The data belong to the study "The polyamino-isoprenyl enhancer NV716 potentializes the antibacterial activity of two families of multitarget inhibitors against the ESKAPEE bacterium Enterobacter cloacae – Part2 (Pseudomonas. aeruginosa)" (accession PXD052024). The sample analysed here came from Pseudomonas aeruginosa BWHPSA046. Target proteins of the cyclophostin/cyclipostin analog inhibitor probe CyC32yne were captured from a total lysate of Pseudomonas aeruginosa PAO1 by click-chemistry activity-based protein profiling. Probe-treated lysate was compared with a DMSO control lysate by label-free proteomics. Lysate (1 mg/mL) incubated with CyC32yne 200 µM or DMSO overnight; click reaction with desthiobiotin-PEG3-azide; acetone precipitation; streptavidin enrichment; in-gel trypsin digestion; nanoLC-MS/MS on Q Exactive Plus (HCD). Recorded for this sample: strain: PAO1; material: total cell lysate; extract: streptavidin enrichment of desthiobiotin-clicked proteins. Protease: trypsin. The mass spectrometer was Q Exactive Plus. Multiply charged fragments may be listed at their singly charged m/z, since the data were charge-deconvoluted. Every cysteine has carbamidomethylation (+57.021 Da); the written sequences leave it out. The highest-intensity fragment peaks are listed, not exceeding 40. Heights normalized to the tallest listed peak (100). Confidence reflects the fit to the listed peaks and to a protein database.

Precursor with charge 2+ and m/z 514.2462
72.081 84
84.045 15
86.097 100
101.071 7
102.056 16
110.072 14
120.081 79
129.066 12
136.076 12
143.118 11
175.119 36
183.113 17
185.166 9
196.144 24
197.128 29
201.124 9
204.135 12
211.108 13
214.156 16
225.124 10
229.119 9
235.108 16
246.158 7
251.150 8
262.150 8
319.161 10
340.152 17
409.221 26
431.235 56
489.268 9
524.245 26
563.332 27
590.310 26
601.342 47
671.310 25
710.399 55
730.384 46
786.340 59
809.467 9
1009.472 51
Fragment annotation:
175.119 → y1
262.150 → y2
409.221 → y3
524.245 → y4
671.310 → y5
786.340 → y6
225.124 → b2-NH3
340.152 → b3-NH3
101.071 → a1
214.156 → a2
84.045 → imm Q-NH3
86.097 → imm L/I
120.081 → imm F
Ranked matches: {"QIDFDFSR": "99%"}
Mods: none | Molecular formula: C46H66N12O15 | Monoisotopic mass: 1026.4771 Da | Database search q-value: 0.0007 | Observed mass: 1026.478 Da | Residues the ladder does not order: Q1-I2